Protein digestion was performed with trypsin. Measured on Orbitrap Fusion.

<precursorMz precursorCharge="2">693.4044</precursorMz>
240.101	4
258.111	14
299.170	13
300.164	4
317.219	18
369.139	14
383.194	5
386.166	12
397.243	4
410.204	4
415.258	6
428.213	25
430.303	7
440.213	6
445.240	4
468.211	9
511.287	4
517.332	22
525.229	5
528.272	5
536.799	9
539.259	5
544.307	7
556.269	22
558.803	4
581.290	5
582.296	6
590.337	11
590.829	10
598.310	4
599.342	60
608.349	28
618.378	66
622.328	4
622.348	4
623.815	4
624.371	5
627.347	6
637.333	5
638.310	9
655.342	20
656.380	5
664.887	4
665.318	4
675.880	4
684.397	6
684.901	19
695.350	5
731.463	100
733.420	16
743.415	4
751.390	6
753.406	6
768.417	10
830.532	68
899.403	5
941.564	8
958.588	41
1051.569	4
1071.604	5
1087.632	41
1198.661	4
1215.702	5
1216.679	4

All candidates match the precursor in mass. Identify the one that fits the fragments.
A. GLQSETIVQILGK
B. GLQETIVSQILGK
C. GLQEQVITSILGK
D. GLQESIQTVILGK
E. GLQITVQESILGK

C - GLQEQVITSILGK.

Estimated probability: 99%
Fragment annotation: 299.170 b(3) | 317.219 y(3) | 386.166 QEQ internal | 410.204 b(4)-H2O | 428.213 b(4) | 430.303 y(4) | 517.332 y(5) | 528.272 a(5) | 556.269 b(5) | 599.342 y(11)-H2O 2+ | 608.349 y(11) 2+ | 618.378 y(6) | 627.347 a(6) | 637.333 b(6)-H2O | 638.310 b(6)-NH3 | 655.342 b(6) | 656.380 y(12)-NH3 2+ | 664.887 y(12) 2+ | 684.397 prec-H2O 2+ | 731.463 y(7) | 751.390 b(7)-NH3 | 768.417 b(7) | 830.532 y(8) | 941.564 y(9)-NH3 | 958.588 y(9) | 1051.569 b(10)-H2O | 1087.632 y(10) | 1198.661 y(11)-NH3 | 1215.702 y(11)